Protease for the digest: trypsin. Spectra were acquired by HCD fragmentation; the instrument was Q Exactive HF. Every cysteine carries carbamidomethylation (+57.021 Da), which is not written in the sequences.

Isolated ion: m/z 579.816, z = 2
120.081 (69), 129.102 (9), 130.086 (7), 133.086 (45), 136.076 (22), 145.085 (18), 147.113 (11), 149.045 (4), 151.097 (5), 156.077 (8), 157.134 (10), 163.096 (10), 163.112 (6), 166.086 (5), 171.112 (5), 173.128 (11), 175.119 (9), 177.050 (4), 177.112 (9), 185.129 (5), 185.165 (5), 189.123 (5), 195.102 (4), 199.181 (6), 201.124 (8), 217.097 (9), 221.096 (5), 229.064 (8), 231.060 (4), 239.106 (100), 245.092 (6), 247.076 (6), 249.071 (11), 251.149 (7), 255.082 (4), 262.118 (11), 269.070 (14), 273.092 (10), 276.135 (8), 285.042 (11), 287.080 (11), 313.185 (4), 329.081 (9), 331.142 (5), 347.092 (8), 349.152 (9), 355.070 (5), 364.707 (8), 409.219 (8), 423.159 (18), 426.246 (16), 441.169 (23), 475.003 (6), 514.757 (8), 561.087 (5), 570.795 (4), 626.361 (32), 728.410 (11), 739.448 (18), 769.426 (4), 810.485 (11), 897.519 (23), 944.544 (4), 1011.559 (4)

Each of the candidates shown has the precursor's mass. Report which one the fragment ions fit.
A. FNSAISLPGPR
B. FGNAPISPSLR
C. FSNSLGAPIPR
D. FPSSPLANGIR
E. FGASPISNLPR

Result: A, FNSAISLPGPR.

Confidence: 99%
Fragment assignments:
  120.081 immonium F
  175.119 y1
  245.092 b2-NH3
  262.118 b2
  331.142 b3-H2O
  349.152 b3
  409.219 y4-NH3
  426.246 y4
  626.361 y6
  739.448 y7
  810.485 y8
  897.519 y9
  1011.559 y10